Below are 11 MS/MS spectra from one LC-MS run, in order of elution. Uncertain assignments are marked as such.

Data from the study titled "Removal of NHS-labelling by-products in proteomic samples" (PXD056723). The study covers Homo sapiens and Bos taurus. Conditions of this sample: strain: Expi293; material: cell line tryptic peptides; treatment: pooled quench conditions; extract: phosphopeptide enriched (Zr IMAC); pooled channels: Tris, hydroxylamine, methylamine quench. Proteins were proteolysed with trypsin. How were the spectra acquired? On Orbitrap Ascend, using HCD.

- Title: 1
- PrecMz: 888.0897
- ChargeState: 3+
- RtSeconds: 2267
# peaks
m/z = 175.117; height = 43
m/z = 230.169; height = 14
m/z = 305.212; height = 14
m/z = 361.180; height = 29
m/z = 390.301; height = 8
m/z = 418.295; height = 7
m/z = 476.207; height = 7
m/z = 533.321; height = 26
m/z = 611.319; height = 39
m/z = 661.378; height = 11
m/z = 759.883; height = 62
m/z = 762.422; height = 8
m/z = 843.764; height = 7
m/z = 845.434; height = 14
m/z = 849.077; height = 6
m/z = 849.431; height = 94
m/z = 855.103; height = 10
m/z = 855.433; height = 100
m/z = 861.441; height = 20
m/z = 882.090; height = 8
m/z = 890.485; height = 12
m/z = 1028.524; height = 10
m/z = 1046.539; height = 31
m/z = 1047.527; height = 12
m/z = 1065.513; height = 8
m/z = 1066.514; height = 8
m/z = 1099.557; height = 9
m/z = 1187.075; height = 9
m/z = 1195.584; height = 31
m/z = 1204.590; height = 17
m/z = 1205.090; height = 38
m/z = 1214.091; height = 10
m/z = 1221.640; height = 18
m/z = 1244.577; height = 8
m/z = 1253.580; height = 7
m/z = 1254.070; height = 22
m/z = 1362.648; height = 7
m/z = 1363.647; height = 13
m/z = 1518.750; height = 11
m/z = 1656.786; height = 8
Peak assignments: y1 = 175.117, cleaved tag = 305.212, y3 = 361.180, a1 = 390.301, b1 = 418.295, y4 = 476.207, b2 = 533.321, y8++ = 611.319, b4 = 661.378, y11++ = 759.883, b5 = 762.422, parent-H3PO4+++ = 855.433, parent-H2O+++ = 882.090, b6 = 890.485, b8-H3PO4 = 1046.539, b17++ = 1187.075, b18-H3PO4++ = 1195.584, y8 = 1221.640, b18++ = 1244.577, y11 = 1518.750
Candidate peptides: {"[+304.2071]-IDGATQSS[+79.9663]PAEPK[+304.2071]SEDADR": 0.85, "[+304.2071]-IDGATQS[+79.9663]SPAEPK[+304.2071]SEDADR": 0.15}
The fragments leave the site open.
Elemental formula: C95[13C]14H179N26[15N]4O44P
Error: -11.5 ppm
Protein's organism: Homo sapiens

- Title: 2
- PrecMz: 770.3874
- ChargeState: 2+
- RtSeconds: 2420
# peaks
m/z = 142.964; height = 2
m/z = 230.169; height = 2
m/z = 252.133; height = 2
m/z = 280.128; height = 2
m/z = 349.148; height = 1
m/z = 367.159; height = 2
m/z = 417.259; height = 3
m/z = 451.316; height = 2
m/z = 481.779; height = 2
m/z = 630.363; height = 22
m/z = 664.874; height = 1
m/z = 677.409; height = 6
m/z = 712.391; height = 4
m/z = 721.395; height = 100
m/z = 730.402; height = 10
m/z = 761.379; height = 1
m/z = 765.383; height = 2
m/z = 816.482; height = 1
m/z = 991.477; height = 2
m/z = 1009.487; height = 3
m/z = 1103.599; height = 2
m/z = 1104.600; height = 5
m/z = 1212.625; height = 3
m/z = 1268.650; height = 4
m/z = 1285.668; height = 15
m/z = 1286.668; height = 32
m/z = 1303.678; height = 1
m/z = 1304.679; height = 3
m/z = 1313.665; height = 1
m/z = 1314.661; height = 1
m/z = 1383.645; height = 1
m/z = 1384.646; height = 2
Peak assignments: b3-H3PO4 = 280.128, b4-H3PO4 = 367.159, y1 = 451.316, y5++ = 481.779, y8++ = 630.363, y9-H3PO4++ = 664.874, y3 = 677.409, parent-H3PO4++ = 721.395, parent-H2O++ = 761.379, b7-H3PO4 = 765.383, y4-NH3 = 816.482, b9-H3PO4 = 991.477
Candidate peptides: {"[+42.0106]-AS[+79.9663]PSLERPEK[+304.2071]": 0.98}
Elemental formula: C57[13C]7H108N15[15N]2O24P
Error: -4.1 ppm
Protein's organism: Homo sapiens

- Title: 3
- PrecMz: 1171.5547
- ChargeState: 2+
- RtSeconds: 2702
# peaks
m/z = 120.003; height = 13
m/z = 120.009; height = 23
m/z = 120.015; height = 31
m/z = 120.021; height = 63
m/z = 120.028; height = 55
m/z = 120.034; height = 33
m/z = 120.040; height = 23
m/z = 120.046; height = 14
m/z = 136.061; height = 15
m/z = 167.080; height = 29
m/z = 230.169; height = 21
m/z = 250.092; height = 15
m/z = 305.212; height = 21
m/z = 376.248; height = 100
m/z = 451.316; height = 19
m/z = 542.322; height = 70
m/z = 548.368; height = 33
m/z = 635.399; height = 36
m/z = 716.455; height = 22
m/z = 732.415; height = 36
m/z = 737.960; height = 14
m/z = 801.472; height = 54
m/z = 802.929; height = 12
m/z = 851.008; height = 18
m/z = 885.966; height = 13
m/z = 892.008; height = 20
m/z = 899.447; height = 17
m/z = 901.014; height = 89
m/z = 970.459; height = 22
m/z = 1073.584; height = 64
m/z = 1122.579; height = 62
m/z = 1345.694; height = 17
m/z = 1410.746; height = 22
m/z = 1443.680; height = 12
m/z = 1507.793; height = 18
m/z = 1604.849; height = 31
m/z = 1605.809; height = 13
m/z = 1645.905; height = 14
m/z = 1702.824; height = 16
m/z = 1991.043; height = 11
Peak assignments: cleaved tag = 305.212, b1 = 376.248, y1 = 451.316, b3-H3PO4 = 542.322, y3 = 635.399, y5-H3PO4 = 801.472, y14-H3PO4++ = 802.929, y5 = 899.447, parent-H3PO4++ = 1122.579, b12-H3PO4 = 1345.694, y12-H3PO4 = 1410.746, b12 = 1443.680, y13-H3PO4 = 1507.793, y14-H3PO4 = 1604.849, y14 = 1702.824
Candidate peptides: {"[+304.2071]-APS[+79.9663]PPPPGSEAAPS[+79.9663]PSK[+304.2071]": 0.90}
Elemental formula: C85[13C]14H160N20[15N]4O36P2
Error: -13.0 ppm
Protein's organism: Homo sapiens

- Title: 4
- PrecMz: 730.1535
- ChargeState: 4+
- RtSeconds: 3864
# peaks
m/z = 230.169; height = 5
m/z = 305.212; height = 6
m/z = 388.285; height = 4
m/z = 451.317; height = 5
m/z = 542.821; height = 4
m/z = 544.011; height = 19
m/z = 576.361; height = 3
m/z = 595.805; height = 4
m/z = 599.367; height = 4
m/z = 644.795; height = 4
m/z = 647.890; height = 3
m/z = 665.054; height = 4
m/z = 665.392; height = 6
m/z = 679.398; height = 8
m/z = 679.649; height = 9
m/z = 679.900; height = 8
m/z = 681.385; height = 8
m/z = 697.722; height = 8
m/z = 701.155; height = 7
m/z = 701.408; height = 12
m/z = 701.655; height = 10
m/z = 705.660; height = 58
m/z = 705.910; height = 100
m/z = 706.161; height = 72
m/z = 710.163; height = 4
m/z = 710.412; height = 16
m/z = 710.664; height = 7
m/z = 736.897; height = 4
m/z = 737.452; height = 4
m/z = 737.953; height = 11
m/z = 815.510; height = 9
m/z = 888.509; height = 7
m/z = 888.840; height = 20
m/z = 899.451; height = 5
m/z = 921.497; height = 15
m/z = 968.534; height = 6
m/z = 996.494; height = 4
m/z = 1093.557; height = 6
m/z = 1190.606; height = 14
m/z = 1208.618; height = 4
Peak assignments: cleaved tag = 305.212, b7++ = 542.821, b9+++ = 544.011, b10+++ = 576.361, y12-H3PO4++ = 595.805, b8++ = 599.367, y12++ = 644.795, parent-H3PO4++++ = 705.660, parent-H3PO4++++ iso1 = 705.910, parent-H3PO4++++ iso2 = 706.161, b9++ = 815.510, y9-H3PO4 = 899.451, y10-H3PO4 = 996.494, y11-H3PO4 = 1093.557, y12-H3PO4 = 1190.606
Candidate peptides: {"[+304.2071]-RTPQPVTIK[+304.2071]PPPPEVVS[+79.9663]RGSS": 0.50, "[+304.2071]-RTPQPVTIK[+304.2071]PPPPEVVSRGS[+79.9663]S": 0.40}
The fragments leave the site open.

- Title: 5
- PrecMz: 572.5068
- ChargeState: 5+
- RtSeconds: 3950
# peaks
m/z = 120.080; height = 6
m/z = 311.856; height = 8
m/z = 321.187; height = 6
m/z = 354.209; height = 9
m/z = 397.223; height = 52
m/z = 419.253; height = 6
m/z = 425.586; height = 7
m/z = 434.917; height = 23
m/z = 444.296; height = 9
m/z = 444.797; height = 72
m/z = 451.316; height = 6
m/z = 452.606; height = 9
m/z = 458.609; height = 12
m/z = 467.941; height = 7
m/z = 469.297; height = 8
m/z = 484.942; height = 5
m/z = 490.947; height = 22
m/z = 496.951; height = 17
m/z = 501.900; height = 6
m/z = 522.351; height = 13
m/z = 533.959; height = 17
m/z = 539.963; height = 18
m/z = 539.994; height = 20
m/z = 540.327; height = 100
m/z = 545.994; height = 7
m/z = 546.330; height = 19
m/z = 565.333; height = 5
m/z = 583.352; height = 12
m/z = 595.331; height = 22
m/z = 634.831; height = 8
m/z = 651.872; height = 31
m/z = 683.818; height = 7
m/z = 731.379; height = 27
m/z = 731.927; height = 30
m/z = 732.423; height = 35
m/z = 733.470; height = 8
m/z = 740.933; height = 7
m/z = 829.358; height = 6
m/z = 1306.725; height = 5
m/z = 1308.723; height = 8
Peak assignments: y1 = 451.316, b10+++ = 501.900, y2 = 522.351, y7++ = 565.333, b9-H3PO4++ = 634.831, b9++ = 683.818
Candidate peptides: {"[+304.2071]-RHSAQLS[+79.9663]SDHIIPLM[+15.9949]HLAK[+304.2071]": 0.35, "[+304.2071]-RHSAQLSS[+79.9663]DHIIPLM[+15.9949]HLAK[+304.2071]": 0.30, "[+304.2071]-RHS[+79.9663]AQLSSDHIIPLM[+15.9949]HLAK[+304.2071]": 0.20}
The fragments leave the site open.
Protein's organism: Homo sapiens

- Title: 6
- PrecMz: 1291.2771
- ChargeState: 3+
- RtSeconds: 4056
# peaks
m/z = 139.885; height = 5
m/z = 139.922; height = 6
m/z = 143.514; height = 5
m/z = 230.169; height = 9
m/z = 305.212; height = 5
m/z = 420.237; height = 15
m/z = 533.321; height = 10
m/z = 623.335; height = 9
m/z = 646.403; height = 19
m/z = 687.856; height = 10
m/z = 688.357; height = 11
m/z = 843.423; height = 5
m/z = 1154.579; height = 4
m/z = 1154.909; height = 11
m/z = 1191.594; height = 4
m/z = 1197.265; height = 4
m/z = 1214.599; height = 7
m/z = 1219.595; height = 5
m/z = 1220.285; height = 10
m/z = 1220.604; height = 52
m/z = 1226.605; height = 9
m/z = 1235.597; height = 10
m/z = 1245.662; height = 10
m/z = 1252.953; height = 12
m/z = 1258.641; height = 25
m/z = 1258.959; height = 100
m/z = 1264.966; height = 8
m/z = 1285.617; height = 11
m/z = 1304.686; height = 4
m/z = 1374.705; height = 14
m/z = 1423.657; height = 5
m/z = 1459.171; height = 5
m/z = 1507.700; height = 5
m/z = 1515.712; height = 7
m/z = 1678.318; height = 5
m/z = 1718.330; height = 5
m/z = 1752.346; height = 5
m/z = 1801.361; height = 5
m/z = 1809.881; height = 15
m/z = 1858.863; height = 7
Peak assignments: cleaved tag = 305.212, b1 = 420.237, b2 = 533.321, b9++ = 623.335, b3 = 646.403, b10++ = 687.856, b10++ iso1 = 688.357, y4 = 843.423, b21++ = 1235.597, b9 = 1245.662, parent-NH3+++ = 1285.617, y9-H3PO4 = 1304.686, b10 = 1374.705
Candidate peptides: {"[+304.2071]-DLLPSGSRDEPPPASQSTSQDC[+57.0215]SQALK[+304.2071]QS[+79.9663]P": 0.55}

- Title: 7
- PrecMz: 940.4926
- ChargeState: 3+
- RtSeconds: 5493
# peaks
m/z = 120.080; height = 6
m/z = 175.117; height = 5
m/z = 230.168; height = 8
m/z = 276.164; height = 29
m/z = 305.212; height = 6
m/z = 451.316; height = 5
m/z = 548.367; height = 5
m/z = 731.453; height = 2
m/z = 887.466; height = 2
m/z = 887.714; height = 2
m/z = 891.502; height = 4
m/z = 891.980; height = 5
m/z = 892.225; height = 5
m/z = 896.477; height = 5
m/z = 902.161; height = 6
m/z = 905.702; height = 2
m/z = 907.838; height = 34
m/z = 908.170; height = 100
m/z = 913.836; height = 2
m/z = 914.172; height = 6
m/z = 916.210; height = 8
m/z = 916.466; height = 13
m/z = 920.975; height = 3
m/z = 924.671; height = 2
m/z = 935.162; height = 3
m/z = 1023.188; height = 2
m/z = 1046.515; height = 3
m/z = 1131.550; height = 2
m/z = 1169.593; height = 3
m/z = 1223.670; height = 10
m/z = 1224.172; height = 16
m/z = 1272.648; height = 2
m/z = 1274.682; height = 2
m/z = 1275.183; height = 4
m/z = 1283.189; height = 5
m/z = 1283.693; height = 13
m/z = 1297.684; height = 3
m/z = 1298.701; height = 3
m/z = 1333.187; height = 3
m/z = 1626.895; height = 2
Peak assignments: immonium F = 120.080, y1 = 175.117, y2 = 276.164, cleaved tag = 305.212, parent-H3PO4+++ = 907.838, parent-H3PO4+++ iso1 = 908.170, y10 = 1046.515, b18-H3PO4++ = 1223.670, b18-H3PO4++ iso1 = 1224.172, b18++ = 1272.648
Candidate peptides: {"[+304.2071]-K[+304.2071]S[+79.9663]PSLESLSRPPSLGFGDTR": 0.40, "[+304.2071]-K[+304.2071]SPS[+79.9663]LESLSRPPSLGFGDTR": 0.10, "[+304.2071]-K[+304.2071]SPSLES[+79.9663]LSRPPSLGFGDTR": 0.05}
The fragments leave the site open.

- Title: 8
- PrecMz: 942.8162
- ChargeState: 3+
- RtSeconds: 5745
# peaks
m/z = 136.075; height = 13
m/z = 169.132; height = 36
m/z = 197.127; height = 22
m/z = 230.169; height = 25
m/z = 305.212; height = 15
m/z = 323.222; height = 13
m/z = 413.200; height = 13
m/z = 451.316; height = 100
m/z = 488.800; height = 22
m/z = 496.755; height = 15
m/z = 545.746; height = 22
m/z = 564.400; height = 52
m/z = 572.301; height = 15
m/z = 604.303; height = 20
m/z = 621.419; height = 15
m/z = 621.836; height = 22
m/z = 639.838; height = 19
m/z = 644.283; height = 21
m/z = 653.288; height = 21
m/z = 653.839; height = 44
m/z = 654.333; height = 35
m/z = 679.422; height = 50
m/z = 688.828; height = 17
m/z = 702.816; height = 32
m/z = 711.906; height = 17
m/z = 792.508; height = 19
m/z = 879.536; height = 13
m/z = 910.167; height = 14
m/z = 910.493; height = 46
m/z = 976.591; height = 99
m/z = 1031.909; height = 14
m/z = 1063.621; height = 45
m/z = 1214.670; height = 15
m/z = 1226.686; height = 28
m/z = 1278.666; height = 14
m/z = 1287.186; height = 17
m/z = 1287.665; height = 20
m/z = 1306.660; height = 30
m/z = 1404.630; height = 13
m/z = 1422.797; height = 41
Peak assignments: immonium Y = 136.075, internal-VP-CO = 169.132, internal-VP = 197.127, cleaved tag = 305.212, internal-PSID = 413.200, y1 = 451.316, y6++ = 488.800, b6-H3PO4++ = 496.755, b6++ = 545.746, y2 = 564.400, b8-H3PO4++ = 604.303, b8-H2O++ = 644.283, b8++ = 653.288, b9-H3PO4++ = 653.839, y3 = 679.422, b9++ = 702.816, y10++ = 711.906, y4 = 792.508, y5 = 879.536, parent-H3PO4+++ = 910.167, y6 = 976.591, y7 = 1063.621, y8 = 1226.686, b9-H3PO4 = 1306.660, b9 = 1404.630, y10 = 1422.797
Candidate peptides: {"[+304.2071]-RSLS[+79.9663]M[+15.9949]DSQVPVYSPSIDLK[+304.2071]": 0.50, "[+304.2071]-RS[+79.9663]LSM[+15.9949]DSQVPVYSPSIDLK[+304.2071]": 0.45}
The fragments leave the site open.
Protein's organism: Homo sapiens

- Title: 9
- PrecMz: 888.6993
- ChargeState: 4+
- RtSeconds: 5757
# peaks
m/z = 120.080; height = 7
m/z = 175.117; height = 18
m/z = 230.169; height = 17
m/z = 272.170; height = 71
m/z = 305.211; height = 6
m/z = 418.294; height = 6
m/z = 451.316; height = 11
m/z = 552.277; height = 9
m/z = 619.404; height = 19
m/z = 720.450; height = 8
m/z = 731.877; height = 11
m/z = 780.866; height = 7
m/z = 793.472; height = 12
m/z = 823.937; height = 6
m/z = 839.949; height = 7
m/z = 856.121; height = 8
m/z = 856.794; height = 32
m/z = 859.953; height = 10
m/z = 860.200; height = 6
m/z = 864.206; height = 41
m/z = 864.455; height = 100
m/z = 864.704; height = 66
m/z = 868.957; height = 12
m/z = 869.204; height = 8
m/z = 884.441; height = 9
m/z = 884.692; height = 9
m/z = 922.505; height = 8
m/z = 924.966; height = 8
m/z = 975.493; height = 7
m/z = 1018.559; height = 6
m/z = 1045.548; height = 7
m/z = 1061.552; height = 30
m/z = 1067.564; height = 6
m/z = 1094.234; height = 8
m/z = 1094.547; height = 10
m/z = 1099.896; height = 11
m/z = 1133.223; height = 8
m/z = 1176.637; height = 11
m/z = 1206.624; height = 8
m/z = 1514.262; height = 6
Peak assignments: immonium F = 120.080, y1 = 175.117, y2 = 272.170, cleaved tag = 305.211, b1 = 418.294, y9-H3PO4++ = 552.277, b4 = 793.472, parent-H3PO4++++ = 864.206, parent-H3PO4++++ iso1 = 864.455, parent-H3PO4++++ iso2 = 864.704, parent-NH3++++ = 884.441, parent-NH3++++ iso1 = 884.692, b12++ = 1018.559, b6 = 1045.548
Candidate peptides: {"[+304.2071]-LFLDHDK[+304.2071]TLQTDSIDSFETQRT[+79.9663]PR": 0.70, "[+304.2071]-LFLDHDK[+304.2071]TLQTDSIDS[+79.9663]FETQRTPR": 0.15, "[+304.2071]-LFLDHDK[+304.2071]TLQTDSIDSFET[+79.9663]QRTPR": 0.05}
The fragments leave the site open.
Protein's organism: Homo sapiens

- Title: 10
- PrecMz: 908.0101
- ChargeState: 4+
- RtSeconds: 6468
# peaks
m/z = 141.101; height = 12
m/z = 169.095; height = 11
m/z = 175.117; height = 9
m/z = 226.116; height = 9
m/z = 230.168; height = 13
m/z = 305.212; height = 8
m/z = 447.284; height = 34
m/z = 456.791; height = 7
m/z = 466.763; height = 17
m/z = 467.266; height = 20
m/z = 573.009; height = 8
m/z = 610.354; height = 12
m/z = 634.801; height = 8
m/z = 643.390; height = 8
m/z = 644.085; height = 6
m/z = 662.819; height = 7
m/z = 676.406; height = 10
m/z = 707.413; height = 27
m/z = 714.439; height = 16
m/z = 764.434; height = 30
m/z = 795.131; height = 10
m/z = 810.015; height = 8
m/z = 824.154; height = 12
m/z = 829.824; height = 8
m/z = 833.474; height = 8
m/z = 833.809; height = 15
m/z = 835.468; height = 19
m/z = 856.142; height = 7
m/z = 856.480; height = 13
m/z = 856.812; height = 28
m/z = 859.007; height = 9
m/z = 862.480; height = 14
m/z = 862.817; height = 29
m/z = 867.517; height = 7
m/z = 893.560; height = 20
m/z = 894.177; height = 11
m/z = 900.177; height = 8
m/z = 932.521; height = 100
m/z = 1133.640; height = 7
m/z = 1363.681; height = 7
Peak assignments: internal-PA-CO = 141.101, internal-PA = 169.095, y1 = 175.117, internal-PQ = 226.116, cleaved tag = 305.212, b3-H3PO4++ = 447.284, y9++ = 466.763, y9++ iso1 = 467.266, b7+++ = 573.009, y6 = 707.413, y7 = 764.434, b7-H3PO4++ = 810.015, y8 = 835.468, b7++ = 859.007, b3-H3PO4 = 893.560, y9 = 932.521
Candidate peptides: {"[+304.2071]-SK[+304.2071]S[+79.9663]PPK[+304.2071]VPIVIQDDSLPAGPPPQIR": 0.80, "[+304.2071]-S[+79.9663]K[+304.2071]SPPK[+304.2071]VPIVIQDDSLPAGPPPQIR": 0.10}
The fragments leave the site open.

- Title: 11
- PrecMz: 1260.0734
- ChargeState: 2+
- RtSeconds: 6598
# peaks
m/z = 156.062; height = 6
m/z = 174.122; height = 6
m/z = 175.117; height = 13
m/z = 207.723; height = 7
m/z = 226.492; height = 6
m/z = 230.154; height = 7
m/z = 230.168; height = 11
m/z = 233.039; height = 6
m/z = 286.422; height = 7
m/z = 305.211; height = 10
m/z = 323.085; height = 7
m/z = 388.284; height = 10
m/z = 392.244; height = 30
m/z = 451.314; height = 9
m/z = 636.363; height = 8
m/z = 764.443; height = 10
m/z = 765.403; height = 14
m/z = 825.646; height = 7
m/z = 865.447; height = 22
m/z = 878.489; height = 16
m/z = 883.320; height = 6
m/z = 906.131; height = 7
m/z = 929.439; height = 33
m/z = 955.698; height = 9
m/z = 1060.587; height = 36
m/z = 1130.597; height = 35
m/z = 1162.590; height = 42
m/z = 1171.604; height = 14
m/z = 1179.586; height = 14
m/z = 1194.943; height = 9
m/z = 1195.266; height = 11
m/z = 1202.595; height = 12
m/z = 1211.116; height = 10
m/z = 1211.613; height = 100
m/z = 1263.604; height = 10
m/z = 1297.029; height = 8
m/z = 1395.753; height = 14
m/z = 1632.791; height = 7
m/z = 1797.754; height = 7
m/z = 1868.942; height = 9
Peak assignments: y1 = 175.117, cleaved tag = 305.211, b1 = 392.244, b3 = 636.363, b4 = 765.403, y8-CH4SO = 865.447, b5 = 878.489, y8 = 929.439, b7-H3PO4 = 1060.587, y12-H3PO4 = 1263.604
Candidate peptides: {"[+304.2071]-SPFEIIS[+79.9663]PPAS[+79.9663]PPEM[+15.9949]VGQR": 0.90}
Elemental formula: C99[13C]7H170N24[15N]2O38P2S
Error: -8.7 ppm
Protein's organism: Homo sapiens